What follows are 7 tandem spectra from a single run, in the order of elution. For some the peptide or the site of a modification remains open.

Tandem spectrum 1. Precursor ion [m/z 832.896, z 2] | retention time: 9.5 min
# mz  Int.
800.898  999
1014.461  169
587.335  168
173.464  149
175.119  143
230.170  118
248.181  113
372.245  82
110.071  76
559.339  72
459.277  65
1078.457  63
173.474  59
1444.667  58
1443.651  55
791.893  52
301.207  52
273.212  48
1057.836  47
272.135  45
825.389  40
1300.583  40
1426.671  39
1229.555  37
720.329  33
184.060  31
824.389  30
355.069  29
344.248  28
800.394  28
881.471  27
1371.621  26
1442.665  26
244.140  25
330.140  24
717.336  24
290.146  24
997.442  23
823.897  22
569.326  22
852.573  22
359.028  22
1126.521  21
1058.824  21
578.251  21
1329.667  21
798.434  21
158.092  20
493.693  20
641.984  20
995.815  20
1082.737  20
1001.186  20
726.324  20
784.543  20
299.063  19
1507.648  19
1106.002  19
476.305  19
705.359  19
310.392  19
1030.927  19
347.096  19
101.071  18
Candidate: [+229.1629]-AASQPGGM[+15.9949]AAGSSGN[+0.9840]R - 98%
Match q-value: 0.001; From protein: ER membrane protein SH3 (CTHT_0067020, G0SGN8); Residues: 132-147; Order not shown by the fragments: P5-G7, G11-G14
Fragment ions: {"p-CH4SO 2+": 800.90, "y(12)-CH4SO": 1014.46, "b(4)": 587.34, "y(1)": 175.12, "cleaved tag": 230.17, "b(2)": 372.25, "a(4)": 559.34, "b(3)": 459.28, "y(12)": 1078.46, "b(1)": 301.21, "a(1)": 273.21, "y(2)-H2O": 272.14, "y(15)-CH4SO": 1300.58, "b(15)-CH4SO": 1426.67, "y(14)-CH4SO": 1229.56, "y(8)": 720.33, "p-NH3 2+": 824.39, "a(2)": 344.25, "b(8)-CH4SO": 881.47, "y(3)-NH3": 330.14, "y(2)": 290.15, "p-H2O 2+": 823.90, "b(4)-H2O": 569.33, "y(6)": 578.25, "b(7)": 798.43, "y(1)-NH3": 158.09, "Imm-Q": 101.07}

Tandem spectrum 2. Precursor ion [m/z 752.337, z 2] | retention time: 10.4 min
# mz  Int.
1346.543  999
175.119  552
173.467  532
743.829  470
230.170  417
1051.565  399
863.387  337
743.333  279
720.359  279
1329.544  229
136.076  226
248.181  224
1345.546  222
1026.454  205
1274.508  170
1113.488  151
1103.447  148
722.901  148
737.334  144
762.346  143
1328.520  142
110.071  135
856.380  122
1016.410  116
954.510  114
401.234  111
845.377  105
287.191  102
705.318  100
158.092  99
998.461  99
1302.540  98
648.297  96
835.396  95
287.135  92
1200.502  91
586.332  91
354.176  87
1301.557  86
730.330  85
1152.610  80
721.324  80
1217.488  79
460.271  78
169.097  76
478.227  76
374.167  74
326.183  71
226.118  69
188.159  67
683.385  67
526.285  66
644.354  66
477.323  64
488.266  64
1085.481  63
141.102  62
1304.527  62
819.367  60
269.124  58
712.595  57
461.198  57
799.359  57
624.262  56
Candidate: [+229.1629]-GNSC[+57.0215]GGTYSSER - 99%
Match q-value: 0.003; From protein: Glucanase (CTHT_0031000, G0S477); Residues: 259-270; Order not shown by the fragments: S10-E11
Fragment ions: {"y(1)": 175.12, "p-NH3 2+": 743.83, "cleaved tag": 230.17, "b(7)": 863.39, "p-H2O 2+": 743.33, "Imm-Y": 136.08, "b(8)": 1026.45, "b(9)": 1113.49, "y(10)": 1103.45, "b(6)": 762.35, "y(8)": 856.38, "y(9)": 1016.41, "b(2)": 401.23, "b(7)-H2O": 845.38, "b(1)": 287.19, "b(5)": 705.32, "y(1)-NH3": 158.09, "a(8)": 998.46, "b(4)": 648.30, "a(7)": 835.40, "y(2)-NH3": 287.14, "y(11)": 1217.49, "a(3)": 460.27, "y(4)": 478.23, "y(3)-NH3": 374.17, "b(3)": 488.27, "y(4)-NH3": 461.20, "y(7)": 799.36, "y(5)-NH3": 624.26}

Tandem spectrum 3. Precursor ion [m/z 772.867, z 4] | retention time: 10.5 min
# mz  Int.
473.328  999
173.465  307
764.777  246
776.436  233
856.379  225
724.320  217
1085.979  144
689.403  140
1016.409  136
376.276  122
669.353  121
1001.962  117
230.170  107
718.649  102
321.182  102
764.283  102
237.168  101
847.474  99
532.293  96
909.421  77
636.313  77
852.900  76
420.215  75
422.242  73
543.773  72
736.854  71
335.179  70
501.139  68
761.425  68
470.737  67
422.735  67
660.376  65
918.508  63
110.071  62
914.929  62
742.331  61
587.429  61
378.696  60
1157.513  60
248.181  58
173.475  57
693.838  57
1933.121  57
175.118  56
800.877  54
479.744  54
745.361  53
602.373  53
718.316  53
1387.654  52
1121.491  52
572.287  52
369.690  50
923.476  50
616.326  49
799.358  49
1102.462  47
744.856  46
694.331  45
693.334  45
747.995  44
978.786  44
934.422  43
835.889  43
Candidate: [+229.1629]-SQSHSTTQGQNSQSASSTDAASSEPK[+229.1629], carrying a sodium ion in place of a proton (+21.982 Da) at an undetermined site - 90%
From protein: Uncharacterized protein (CTHT_0069540, G0SHC5); Residues: 169-194
Fragment ions: {"y(2)": 473.33, "y(5)": 776.44, "b(19) 2+": 1085.98, "y(4)": 689.40, "y(1)": 376.28, "b(4)": 669.35, "y(18) 2+": 1001.96, "cleaved tag": 230.17, "y(2) 2+": 237.17, "y(6)": 847.47, "b(3)": 532.29, "y(16) 2+": 909.42, "b(10) 2+": 636.31, "b(6)-H2O 2+": 420.22, "b(8) 2+": 543.77, "b(12) 2+": 736.85, "b(4) 2+": 335.18, "b(7)-H2O 2+": 470.74, "y(7)": 918.51, "Imm-H": 110.07, "b(5) 2+": 378.70, "b(11) 2+ M+1": 693.84, "b(13) 2+": 800.88, "b(7) 2+": 479.74, "y(13) 2+ M+1": 745.36, "y(3)": 602.37, "b(20) 2+": 1121.49, "b(9) 2+": 572.29, "b(5)-H2O 2+": 369.69, "y(13) 2+": 744.86, "b(11) 2+": 693.33, "b(14)-NH3 2+": 835.89}

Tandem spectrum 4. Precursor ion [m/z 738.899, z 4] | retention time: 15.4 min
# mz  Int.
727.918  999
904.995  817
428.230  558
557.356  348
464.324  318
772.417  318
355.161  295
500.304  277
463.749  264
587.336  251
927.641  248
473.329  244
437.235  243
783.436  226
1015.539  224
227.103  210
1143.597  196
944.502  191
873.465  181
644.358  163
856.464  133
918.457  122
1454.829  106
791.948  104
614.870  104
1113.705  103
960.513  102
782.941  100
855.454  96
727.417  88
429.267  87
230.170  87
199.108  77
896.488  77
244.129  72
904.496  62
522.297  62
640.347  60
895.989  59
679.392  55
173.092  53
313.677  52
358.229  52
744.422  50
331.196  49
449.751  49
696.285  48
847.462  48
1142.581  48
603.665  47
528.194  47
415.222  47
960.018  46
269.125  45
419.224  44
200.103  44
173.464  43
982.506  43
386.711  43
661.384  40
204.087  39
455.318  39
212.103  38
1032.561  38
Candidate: [+229.1629]-QAASGQTAAQPEQPEDGEPK[+229.1629]PK[+229.1629] with an M+1 precursor - 99%
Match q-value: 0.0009; From protein: Uncharacterized protein (CTHT_0000880, G0RYX1); Residues: 245-266; Order not shown by the fragments: G17-E18, P19-K20, P21-K22
Fragment ions: {"y(9) 2+": 727.92, "y(12) 2+": 905.00, "y(6) 2+": 557.36, "y(4) 2+": 464.32, "b(6)": 772.42, "int(QPE)": 355.16, "b(3)": 500.30, "b(4)": 587.34, "y(4)": 927.64, "y(2)": 473.33, "y(10)-NH3 2+": 783.44, "b(9)": 1015.54, "int(PE)": 227.10, "b(10)": 1143.60, "b(8)": 944.50, "b(7)": 873.47, "b(5)": 644.36, "y(11) 2+": 856.46, "y(9)": 1454.83, "y(10) 2+": 791.95, "y(7) 2+": 614.87, "y(6)": 1113.71, "y(13)-NH3 2+": 960.51, "y(10)-H2O 2+": 782.94, "b(7)-H2O": 855.45, "b(2)": 429.27, "cleaved tag": 230.17, "int(PE-CO)": 199.11, "y(12)-NH3 2+": 896.49, "int(TAA)": 244.13, "y(12)-H2O 2+": 895.99, "y(8) 2+": 679.39, "int(TA)": 173.09, "b(1)": 358.23, "a(6)": 744.42, "int(PEQPED)": 696.29, "y(11)-H2O 2+": 847.46, "y(12) 3+": 603.67, "int(PEDGE)": 528.19, "y(13)-H2O 2+": 960.02, "int(AQ)": 200.10, "y(2)-H2O": 455.32}

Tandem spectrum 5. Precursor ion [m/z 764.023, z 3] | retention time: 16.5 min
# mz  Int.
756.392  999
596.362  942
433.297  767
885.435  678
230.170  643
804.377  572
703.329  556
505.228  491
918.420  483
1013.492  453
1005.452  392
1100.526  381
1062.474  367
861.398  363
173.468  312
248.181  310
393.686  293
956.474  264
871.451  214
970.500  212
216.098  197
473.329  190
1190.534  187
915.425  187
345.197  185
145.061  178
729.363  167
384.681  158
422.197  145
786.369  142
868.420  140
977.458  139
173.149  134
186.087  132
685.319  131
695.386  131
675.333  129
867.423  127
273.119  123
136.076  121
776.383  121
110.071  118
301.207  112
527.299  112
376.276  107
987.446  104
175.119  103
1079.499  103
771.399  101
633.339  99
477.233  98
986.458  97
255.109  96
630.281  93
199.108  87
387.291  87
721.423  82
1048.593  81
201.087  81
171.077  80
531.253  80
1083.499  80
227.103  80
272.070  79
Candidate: unassigned

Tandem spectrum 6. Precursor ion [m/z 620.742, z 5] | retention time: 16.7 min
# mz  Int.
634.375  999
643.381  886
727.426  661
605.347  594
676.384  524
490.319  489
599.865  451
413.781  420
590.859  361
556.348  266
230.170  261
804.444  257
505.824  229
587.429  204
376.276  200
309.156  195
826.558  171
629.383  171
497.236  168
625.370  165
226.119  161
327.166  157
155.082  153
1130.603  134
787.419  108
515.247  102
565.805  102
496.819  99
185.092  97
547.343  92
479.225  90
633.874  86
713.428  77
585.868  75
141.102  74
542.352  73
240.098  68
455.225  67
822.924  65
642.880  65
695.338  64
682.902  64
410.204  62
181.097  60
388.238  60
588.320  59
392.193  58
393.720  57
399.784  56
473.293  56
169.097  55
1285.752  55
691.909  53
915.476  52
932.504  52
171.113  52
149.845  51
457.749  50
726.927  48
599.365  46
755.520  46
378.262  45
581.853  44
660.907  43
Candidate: [+229.1629]-K[+229.1629]PAAPSTSSPAPGATTSPTQQADNK[+229.1629] with an M+2 precursor - 99%
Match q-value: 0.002; From protein: Uncharacterized protein (CTHT_0001800, G0RZ59); Residues: 294-318; Order not shown by the fragments: P2-A3, P5-S6, P12-S17, P18-T19
Fragment ions: {"b(9)-H2O 2+": 634.38, "b(9) 2+": 643.38, "b(11) 2+": 727.43, "y(3)": 605.35, "y(4)": 676.38, "y(2)": 490.32, "b(8) 2+": 599.87, "b(4) 2+": 413.78, "b(8)-H2O 2+": 590.86, "b(7) 2+": 556.35, "cleaved tag": 230.17, "y(5)": 804.44, "b(6) 2+": 505.82, "b(1)": 587.43, "y(1)": 376.28, "int(PTQ-H2O)": 309.16, "b(4)": 826.56, "int(APG)": 226.12, "int(PTQ)": 327.17, "int(PG)": 155.08, "y(8)": 1130.60, "y(5)-NH3": 787.42, "int(PGATTS)": 515.25, "y(8) 2+": 565.81, "b(6)-H2O 2+": 496.82, "int(PS)": 185.09, "b(7)-H2O 2+": 547.34, "int(PA-CO)": 141.10, "int(PTQQ)": 455.23, "y(14) 2+": 822.92, "b(10)-H2O 2+": 682.90, "y(3)-NH3": 588.32, "y(5)-H2O 2+": 393.72, "y(2)-NH3": 473.29, "int(PA)": 169.10, "b(9)": 1285.75, "b(10) 2+": 691.91, "y(6)-NH3": 915.48, "y(6)": 932.50, "y(6)-H2O 2+": 457.75, "b(3)": 755.52, "b(3) 2+": 378.26}

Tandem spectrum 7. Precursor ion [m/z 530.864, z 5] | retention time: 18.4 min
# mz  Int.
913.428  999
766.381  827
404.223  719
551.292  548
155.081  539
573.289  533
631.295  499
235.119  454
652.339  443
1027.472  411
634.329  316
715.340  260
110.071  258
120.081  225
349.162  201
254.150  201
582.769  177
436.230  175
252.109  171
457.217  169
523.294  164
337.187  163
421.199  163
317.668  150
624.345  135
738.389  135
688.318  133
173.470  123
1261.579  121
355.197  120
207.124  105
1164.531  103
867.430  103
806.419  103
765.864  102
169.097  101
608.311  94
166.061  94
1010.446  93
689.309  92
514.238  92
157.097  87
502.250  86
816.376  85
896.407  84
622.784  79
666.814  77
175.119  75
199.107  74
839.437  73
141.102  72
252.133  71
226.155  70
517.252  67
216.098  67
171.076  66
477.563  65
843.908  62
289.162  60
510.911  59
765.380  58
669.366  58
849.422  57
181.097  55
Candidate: [+229.1629]-GNFTN[+0.9840]TPGVTPAPHNPQDHFNR with an M+2 precursor - 50%; or [+229.1629]-GN[+0.9840]FTNTPGVTPAPHNPQDHFNR with an M+2 precursor - 30%; or [+229.1629]-GNFTNTPGVTPAPHNPQDHFNR with an M+3 precursor - 10%
A deamidated peptide is hard to tell from a heavier isotope of the unmodified one.
From protein: Uncharacterized protein (CTHT_0064040, G0SEK2); Residues: 54-75
Fragment ions, taking the likeliest candidate: {"y(7)": 913.43, "int(PG)": 155.08, "y(4)": 573.29, "y(10) 2+": 631.30, "int(PH)": 235.12, "y(8)": 1027.47, "y(12) 2+": 715.34, "Imm-H": 110.07, "Imm-F": 120.08, "int(PHN)": 349.16, "int(PGV)": 254.15, "y(9) 2+": 582.77, "y(3)": 436.23, "int(HN)": 252.11, "y(7) 2+": 457.22, "y(10) 3+": 421.20, "y(5)": 688.32, "y(10)": 1261.58, "int(TPGV)": 355.20, "int(PH-CO)": 207.12, "y(9)": 1164.53, "y(13) 2+": 765.86, "int(PA)": 169.10, "y(8)-NH3": 1010.45, "y(8) 2+": 514.24, "int(GV)": 157.10, "y(6)": 816.38, "y(7)-NH3": 896.41, "y(10)-NH3 2+": 622.78, "y(11) 2+": 666.81, "y(1)": 175.12, "int(TP)": 199.11, "int(PA-CO)": 141.10, "int(PAPHN)": 517.25, "y(15) 2+": 843.91, "y(2)": 289.16, "y(13) 3+": 510.91, "int(TP-H2O)": 181.10}

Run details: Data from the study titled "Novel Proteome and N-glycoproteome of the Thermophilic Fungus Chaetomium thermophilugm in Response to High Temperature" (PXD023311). Biological source: Thermochaetoides thermophila. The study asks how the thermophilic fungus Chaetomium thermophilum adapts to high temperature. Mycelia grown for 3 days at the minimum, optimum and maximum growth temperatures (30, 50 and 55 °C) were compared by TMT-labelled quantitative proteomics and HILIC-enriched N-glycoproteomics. The sample: strain: CGMCC 3.17990; material: mycelium; medium: CCM medium; time: 3 days growth; temperature: 30, 50 and 55 °C mixed in one TMT set; fraction: 2. The proteins had been digested by trypsin. Fragment spectra were generated by HCD and measured on Q Exactive Plus.